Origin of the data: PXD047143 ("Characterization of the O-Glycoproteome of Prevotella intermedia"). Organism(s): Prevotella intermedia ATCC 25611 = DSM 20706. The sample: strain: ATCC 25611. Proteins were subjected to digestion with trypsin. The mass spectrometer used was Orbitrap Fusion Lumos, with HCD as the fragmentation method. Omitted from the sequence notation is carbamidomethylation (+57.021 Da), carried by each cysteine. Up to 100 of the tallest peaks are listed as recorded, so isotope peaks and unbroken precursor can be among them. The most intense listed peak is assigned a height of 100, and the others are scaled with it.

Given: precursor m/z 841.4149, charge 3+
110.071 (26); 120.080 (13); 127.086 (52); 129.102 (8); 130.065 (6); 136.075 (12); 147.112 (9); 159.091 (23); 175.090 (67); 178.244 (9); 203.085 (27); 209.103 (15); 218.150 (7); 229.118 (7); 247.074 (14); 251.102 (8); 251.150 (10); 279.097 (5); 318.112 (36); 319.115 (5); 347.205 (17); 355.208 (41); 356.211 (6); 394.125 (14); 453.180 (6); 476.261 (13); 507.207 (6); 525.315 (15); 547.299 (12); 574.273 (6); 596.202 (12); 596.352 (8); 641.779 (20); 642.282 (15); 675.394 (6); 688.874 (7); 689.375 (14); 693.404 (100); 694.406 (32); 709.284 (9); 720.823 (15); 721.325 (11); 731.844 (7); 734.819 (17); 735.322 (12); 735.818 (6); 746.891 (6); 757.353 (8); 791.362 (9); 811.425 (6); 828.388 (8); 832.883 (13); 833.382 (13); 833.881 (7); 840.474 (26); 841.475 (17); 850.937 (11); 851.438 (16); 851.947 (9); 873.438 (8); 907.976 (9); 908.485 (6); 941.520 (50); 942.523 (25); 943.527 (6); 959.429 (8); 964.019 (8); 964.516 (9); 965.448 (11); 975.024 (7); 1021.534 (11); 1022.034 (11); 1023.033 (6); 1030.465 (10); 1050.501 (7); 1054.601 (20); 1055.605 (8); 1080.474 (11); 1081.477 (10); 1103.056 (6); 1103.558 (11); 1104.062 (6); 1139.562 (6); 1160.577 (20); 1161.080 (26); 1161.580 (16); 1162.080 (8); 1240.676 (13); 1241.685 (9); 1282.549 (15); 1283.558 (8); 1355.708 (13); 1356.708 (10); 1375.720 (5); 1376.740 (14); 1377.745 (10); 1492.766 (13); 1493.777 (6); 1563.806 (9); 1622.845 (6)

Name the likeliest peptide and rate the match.
  AMDYDIIHAHDWLTFPAGIHAK [very strong, 99%]

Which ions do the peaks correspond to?
147.112 [y1 +K], 218.150 [y2 +A], 355.208 [y3 +H], 525.315 [y5 +GI], 596.352 [y6 +A], 693.404 [y7 +P], 347.205 [y7++], 941.520 [y9 +TF], 1054.601 [y10 +L], 1240.676 [y11 +W], 1355.708 [y12 +D], 1492.766 [y13 +H], 746.891 [y13++], 1563.806 [y14 +A], 850.937 [y15++ +H], 964.019 [y17++ +II], 1021.534 [y18++ +D], 1103.056 [y19++ +Y], 1160.577 [y20++ +D], 203.085 [b2 +AM], 318.112 [b3 +D], 596.202 [b5 +YD], 709.284 [b6 +I], 959.429 [b8 +IH], 1030.465 [b9 +A], 1282.549 [b11 +HD], 641.779 [b11++], 734.819 [b12++ +W], 791.362 [b13++ +L], 129.102 [y1-H2O], 832.883 [b14-H2O++], 175.090 [a2], 209.103 [internal HA], 229.118 [internal DI], 247.074 [internal MD], 251.102 [internal DY-CO], 251.150 [internal IH], 279.097 [internal DY], 394.125 [internal DYD], 476.261 [internal PAGIH], 507.207 [internal DYDI], 547.299 [internal PAGIHA], 110.071 [imm. H], 120.080 [imm. F], 136.075 [imm. Y], 159.091 [imm. W], 319.115 [b3 13C], 356.211 [y3 13C], 642.282 [b11++ 13C], 694.406 [y7 13C], 735.322 [b12++ 13C], 735.818 [b12++ 13C2], 833.382 [b14-H2O++ 13C], 833.881 [b14-H2O++ 13C2], 851.438 [y15++ 13C], 851.947 [y15++ 13C2], 942.523 [y9 13C], 943.527 [y9 13C2], 964.516 [y17++ 13C], 1022.034 [y18++ 13C], 1055.605 [y10 13C], 1103.558 [y19++ 13C], 1104.062 [y19++ 13C2], 1161.080 [y20++ 13C], 1161.580 [y20++ 13C2], 1162.080 [y20++ 13C3], 1241.685 [y11 13C], 1283.558 [b11 13C], 1356.708 [y12 13C], 1493.777 [y13 13C]

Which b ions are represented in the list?
b2, b3, b5, b6, b8, b9, b11, b12 and b13.

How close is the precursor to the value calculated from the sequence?
That is an error of +0.6 ppm, since the calculated m/z is 841.4144.

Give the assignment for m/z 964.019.
m/z 964.019 is due to y17++, that is, the last 17 residues (IIHAHDWLTFPAGIHAK), charge 2+.